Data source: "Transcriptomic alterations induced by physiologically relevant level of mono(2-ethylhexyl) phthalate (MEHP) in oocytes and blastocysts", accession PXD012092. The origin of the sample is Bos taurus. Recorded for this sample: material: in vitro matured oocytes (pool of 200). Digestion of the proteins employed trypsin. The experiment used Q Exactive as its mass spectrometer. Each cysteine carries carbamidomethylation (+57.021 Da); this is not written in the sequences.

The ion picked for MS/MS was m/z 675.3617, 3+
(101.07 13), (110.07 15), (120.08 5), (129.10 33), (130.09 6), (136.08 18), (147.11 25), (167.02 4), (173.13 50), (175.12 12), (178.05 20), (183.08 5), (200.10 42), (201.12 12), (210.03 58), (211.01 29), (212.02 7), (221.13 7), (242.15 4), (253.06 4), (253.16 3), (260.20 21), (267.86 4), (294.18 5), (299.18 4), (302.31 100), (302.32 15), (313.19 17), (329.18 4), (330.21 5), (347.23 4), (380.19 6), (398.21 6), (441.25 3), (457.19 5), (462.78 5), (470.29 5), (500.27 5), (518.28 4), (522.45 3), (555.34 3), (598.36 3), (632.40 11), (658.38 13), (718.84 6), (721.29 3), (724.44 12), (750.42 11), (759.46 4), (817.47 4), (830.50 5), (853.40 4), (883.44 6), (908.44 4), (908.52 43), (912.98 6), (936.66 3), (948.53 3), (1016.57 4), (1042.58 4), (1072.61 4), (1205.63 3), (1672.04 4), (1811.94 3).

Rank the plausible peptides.
TVQQHQMVNQALKEEIK, 0.99

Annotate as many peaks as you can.
101.07 immonium Q, 110.07 immonium H, 129.10 y1-H2O, 130.09 y1-NH3, 147.11 y1, 173.13 a2, 201.12 b2, 260.20 y2, 313.19 int. QAL, 329.18 b3, 500.27 y4-H2O, 518.28 y4, 759.46 y6, 830.50 y7, 853.40 b7, 1072.61 y9

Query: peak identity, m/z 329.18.
m/z 329.18 is due to b3, that is, the first 3 residues (TVQ), charge 1+.

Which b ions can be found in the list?
b2, b3 and b7.

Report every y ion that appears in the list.
y1, y2, y4, y6, y7 and y9.